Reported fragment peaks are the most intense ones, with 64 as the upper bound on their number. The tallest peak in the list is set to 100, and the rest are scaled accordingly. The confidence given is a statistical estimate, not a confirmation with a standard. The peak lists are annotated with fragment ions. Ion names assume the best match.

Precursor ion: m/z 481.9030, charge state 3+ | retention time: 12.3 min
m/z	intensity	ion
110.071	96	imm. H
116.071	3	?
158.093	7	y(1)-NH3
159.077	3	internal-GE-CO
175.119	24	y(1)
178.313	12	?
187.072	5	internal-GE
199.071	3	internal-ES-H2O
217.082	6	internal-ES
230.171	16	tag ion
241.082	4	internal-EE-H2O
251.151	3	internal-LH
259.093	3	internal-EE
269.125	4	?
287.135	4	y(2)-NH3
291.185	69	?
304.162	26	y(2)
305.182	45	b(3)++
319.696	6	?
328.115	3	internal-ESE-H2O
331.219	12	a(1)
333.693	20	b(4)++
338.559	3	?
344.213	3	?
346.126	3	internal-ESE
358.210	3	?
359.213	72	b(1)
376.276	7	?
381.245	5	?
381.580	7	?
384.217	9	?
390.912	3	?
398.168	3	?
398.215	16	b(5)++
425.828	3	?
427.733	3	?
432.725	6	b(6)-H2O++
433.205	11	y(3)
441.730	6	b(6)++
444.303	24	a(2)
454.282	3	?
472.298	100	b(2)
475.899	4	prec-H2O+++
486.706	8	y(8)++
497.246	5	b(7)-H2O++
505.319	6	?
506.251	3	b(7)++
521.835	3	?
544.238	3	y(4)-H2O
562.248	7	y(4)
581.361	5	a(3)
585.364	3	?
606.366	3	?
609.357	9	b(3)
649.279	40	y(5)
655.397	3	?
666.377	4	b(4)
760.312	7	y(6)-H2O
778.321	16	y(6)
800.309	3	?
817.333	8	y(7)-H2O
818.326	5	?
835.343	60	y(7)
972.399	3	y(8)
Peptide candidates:
#1 (tmt)-ELHGESEEER (prob. 0.99)
PTMs: a TMT 6/10/11-plex tag on the N-terminus
Elemental formula: C56[13C]4H95N16[15N]O24
Calculated mass: 1442.6840 Da
Matched intensity: 80%
Bonds covered: 9 of 9
Residues whose order the peaks leave open: none

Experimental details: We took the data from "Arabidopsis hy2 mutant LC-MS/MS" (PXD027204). Sample organism: Arabidopsis thaliana. Sample details: strain: Col-4; material: seedlings; genotype: wild type; medium: half-strength Murashige and Skoog, 1% sucrose, agar; fraction: 5. The protease here was trypsin. Fragmentation: HCD; instrument: Orbitrap Fusion Lumos.